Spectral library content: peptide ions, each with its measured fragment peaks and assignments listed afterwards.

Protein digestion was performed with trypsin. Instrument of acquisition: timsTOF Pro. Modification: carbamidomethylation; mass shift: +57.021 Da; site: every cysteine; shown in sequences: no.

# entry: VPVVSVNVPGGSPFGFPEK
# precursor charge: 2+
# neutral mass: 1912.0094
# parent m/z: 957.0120
# mz;norm. int.;Ion
1913.013;999;p
1119.543;258;y11
794.473;160;b8
695.407;117;b7
563.355;60;b6-H2O
1813.934;54;y18
482.297;46;b5
766.480;46;a8
373.205;43;y3
1815.934;37;
821.420;36;y7
581.364;34;b6
777.449;30;b8-NH3
1218.608;30;y12
1894.992;29;
395.265;28;b4
296.194;24;b3
1333.659;22;y13 iso1
577.296;20;y5
678.381;19;b7-NH3
598.356;18;
1518.767;16;y15
499.285;15;
464.288;14;b5-H2O
1617.810;14;y16
1332.656;14;y13
END
Confidence in the match: 0.99